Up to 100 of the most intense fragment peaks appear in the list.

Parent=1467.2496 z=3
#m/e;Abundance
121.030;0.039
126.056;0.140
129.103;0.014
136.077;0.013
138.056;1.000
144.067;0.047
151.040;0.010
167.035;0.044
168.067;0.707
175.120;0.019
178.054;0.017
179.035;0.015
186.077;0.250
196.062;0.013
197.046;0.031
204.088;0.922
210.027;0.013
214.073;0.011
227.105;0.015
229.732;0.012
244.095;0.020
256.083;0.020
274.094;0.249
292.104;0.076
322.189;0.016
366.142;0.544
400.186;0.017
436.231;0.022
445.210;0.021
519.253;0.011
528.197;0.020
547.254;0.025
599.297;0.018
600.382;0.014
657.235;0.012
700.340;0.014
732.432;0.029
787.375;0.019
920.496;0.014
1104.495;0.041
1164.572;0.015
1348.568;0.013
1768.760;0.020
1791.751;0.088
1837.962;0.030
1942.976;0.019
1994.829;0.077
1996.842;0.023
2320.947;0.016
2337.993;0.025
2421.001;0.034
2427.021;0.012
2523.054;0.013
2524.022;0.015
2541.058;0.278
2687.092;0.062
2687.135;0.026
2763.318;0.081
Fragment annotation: 175.120 [y1+ +R] | 322.189 [y2+ +F] | 436.231 [y3+ +N] | 599.297 [y4+ +Y] | 700.340 [y5+ +T] | 787.375 [y6+ +S] | 1791.751 [y14+] | 244.095 [b3+ +DAG] | 400.186 [b5+ +VG] | 547.254 [b6+ +F] | 138.056 [ox HexNAc fragment] | 144.067 [ox HexNAc fragment] | 168.067 [ox HexNAc-2H2O] | 186.077 [ox HexNAc-H2O] | 204.088 [ox HexNAc] | 274.094 [ox NeuAc-H2O] | 292.104 [ox NeuAc] | 366.142 [ox HexHexNAc] | 528.197 [ox Hex2HexNAc] | 657.235 [ox HexHexNAcNeuAc] | 2337.993 [Y0+] | 2541.058 [Y1+] | 2687.135 [Y1+Fuc+] | 227.105 [internal-PE] | 136.077 [Y immonium]
Candidate sequences:
- DAGVGFPEYQEEDN(HexNAc4Hex5Fuc1NeuAc1)STYNFR via the M+2 peak (prob. 0.90)
Elemental formula: C181H269N31O95
Calculated monoisotopic mass: 4396.7171 Da
Backbone bonds with an ion: 9 of 19
Source protein: Cation-independent mannose-6-phosphate receptor (IGF2R, P11717)
Taxon: Homo sapiens
Order not shown by the fragments: D1-G3, V4-G5, P7-N14

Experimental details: The sample was taken from Homo sapiens. Recorded for this sample: strain: Jurkat clone E6-1; material: cells; medium: RPMI-1640 with 10% FBS. The proteins were cleaved with trypsin. MS used: Q Exactive. Processing: isotope clusters collapsed and converted to charge 1; other peaks left as measured.